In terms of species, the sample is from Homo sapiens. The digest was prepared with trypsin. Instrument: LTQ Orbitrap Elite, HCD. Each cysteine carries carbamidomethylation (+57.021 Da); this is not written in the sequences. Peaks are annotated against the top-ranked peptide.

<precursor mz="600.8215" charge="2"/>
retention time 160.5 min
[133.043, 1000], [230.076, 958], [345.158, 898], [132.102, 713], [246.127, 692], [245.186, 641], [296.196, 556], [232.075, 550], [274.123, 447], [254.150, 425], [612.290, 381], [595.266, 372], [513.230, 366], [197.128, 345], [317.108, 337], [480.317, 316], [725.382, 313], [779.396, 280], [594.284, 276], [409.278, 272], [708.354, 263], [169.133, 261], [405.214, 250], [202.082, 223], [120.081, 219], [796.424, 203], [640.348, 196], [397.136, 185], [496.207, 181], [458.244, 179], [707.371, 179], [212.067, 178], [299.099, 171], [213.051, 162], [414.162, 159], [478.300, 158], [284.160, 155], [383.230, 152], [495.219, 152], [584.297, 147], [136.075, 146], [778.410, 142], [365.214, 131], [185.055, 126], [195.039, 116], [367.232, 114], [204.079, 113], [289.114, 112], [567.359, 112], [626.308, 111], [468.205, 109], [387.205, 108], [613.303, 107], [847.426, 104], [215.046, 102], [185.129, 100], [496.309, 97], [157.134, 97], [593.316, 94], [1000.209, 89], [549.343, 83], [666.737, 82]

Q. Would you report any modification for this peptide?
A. No, nothing to report.

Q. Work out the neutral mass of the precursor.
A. 1199.628 Da, the result of (m/z minus 1.00728) times 2.

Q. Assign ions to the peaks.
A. {"132.102": "y1", "133.043": "imm C(cam)", "157.134": "LA-28 internal", "169.133": "PV-28 internal", "185.129": "LA internal", "197.128": "PV internal", "202.082": "a2", "204.079": "AC-28 internal", "212.067": "b2-18", "213.051": "b2-17", "230.076": "b2", "232.075": "AC internal", "245.186": "y2", "246.127": "CL-28 internal", "274.123": "CL internal", "284.160": "SPV internal", "289.114": "a3", "296.196": "PVV internal", "299.099": "b3-18", "317.108": "b3", "345.158": "LAC internal", "383.230": "SPVV internal", "387.205": "y3-18", "397.136": "b4-17", "405.214": "y3", "409.278": "PVVL internal", "414.162": "b4", "458.244": "y4-18", "480.317": "PVVLA internal", "495.219": "b5-18", "496.207": "b5-17", "513.230": "b5", "594.284": "b6-18", "595.266": "b6-17", "640.348": "PVVLAC internal", "707.371": "b7-18", "708.354": "b7-17", "725.382": "b7", "778.410": "b8-18", "779.396": "b8-17", "796.424": "b8"}

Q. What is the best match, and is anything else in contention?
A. DNSPVVLACLI (0.99)